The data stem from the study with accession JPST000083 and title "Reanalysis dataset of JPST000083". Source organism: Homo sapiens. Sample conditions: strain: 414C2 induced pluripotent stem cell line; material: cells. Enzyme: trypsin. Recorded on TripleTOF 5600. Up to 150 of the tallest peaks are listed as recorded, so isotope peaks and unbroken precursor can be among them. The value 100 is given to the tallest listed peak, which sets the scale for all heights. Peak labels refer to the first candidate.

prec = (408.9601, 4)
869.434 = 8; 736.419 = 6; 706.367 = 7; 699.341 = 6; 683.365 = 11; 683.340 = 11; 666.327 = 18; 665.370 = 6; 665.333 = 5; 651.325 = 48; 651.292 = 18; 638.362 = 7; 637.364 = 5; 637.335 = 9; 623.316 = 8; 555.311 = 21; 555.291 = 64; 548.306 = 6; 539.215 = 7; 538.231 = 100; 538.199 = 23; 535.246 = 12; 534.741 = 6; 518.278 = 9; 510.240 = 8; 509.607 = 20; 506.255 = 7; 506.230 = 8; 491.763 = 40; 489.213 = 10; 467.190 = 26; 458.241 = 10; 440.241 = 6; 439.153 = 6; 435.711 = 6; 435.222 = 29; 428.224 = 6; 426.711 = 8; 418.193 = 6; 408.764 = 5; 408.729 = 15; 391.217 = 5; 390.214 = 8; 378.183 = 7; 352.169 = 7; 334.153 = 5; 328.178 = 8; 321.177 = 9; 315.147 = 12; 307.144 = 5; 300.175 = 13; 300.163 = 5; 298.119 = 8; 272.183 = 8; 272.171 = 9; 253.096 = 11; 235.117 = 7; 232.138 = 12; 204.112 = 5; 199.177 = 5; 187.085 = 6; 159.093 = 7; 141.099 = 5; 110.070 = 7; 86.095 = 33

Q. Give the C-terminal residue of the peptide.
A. The residue is lysine (K).

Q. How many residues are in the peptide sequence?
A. Its length is 14 residues.

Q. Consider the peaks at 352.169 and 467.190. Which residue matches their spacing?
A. The observed gap, 115.021, agrees with the residue mass of aspartate (D), 115.027.

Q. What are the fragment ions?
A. 86.095 = Imm-L/I, 159.093 = Imm-W, 253.096 = b2, 300.175 = internal LW, 315.147 = internal WQ, 321.177 = y3, 328.178 = y8³⁺, 334.153 = b3-H2O, 352.169 = b3, 426.711 = y7-NH3²⁺, 435.222 = y7²⁺, 458.241 = y4, 467.190 = b4, 491.763 = y8²⁺, 538.231 = b5, 548.306 = y9²⁺, 555.291 = y5, 666.327 = y6-NH3, 869.434 = y7

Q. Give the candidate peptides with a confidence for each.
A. HDVDALLWQPHSSK (confidence 99%)

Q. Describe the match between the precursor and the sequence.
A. The calculated value is m/z 408.9587, and the resulting error is +3.5 ppm.

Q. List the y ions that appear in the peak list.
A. y3, y4, y5, y7, y8 and y9.

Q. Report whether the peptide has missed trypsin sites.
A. No missed sites.